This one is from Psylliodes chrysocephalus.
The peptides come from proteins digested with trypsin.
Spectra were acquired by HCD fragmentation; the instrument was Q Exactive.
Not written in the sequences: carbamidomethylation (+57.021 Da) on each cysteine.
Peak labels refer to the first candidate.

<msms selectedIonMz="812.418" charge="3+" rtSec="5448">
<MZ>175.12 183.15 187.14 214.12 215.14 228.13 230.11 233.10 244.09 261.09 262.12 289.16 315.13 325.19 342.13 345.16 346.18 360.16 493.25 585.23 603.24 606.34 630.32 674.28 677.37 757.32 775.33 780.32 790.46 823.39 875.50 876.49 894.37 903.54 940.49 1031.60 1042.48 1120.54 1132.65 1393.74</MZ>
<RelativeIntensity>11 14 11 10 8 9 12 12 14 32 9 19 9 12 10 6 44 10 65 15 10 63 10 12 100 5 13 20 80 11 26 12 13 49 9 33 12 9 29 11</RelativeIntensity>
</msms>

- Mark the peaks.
  175.12 y1, 214.12 internal VN, 228.13 internal IN, 230.11 internal TQ, 233.10 a2, 244.09 internal NE, 261.09 b2, 262.12 internal NF, 289.16 y2, 315.13 internal NEA, 325.19 internal PIN, 346.18 y3, 360.16 b3, 493.25 y4, 585.23 b5-H2O, 603.24 b5, 606.34 y5, 674.28 b6, 677.37 y6, 757.32 b7-H2O, 775.33 b7, 790.46 y7, 903.54 y8, 1031.60 y9, 1132.65 y10

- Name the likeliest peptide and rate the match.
  EMVNEATGPINFTQLLALFGNR
P(correct): 99%

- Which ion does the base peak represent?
  mz=677.37; ion=y6; description=the last 6 residues (ALFGNR), charge 1+